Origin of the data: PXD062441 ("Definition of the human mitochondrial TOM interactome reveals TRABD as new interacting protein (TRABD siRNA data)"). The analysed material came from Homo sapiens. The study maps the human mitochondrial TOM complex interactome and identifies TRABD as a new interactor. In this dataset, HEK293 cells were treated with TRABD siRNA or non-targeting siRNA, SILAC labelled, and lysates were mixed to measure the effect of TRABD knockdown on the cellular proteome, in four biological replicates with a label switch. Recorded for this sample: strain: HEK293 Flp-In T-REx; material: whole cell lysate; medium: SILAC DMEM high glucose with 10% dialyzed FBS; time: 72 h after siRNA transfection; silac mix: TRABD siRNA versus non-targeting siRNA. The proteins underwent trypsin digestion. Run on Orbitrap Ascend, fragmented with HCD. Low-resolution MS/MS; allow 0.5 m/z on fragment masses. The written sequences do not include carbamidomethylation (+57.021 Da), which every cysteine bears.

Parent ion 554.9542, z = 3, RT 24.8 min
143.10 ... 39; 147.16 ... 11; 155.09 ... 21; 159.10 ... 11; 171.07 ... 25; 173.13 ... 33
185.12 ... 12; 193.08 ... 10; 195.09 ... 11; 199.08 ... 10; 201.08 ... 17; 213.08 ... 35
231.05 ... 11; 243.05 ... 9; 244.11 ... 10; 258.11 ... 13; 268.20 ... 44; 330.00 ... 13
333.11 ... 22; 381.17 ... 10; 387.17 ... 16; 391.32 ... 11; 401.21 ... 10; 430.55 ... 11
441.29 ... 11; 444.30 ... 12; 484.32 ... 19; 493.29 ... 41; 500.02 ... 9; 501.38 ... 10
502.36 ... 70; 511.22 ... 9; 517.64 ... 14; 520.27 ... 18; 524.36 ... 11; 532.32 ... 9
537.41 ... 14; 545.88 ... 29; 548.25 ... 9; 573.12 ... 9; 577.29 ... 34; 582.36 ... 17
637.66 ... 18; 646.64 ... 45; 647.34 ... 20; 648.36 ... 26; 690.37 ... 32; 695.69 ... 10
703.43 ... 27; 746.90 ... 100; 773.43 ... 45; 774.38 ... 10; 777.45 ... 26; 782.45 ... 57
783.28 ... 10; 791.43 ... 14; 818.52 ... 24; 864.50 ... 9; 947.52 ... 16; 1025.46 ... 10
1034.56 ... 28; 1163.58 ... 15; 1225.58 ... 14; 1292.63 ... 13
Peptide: GLISKQPGTCDPYVK
Probability: 0.70
Other contenders: anything else - 0.30
Neutral mass: 1661.841 Da
What each peak is:
m/z 143.10: a2
m/z 147.16: y1
m/z 171.07: b2
m/z 646.64: y11++
m/z 690.37: y12++
m/z 746.90: y13++
m/z 1292.63: y11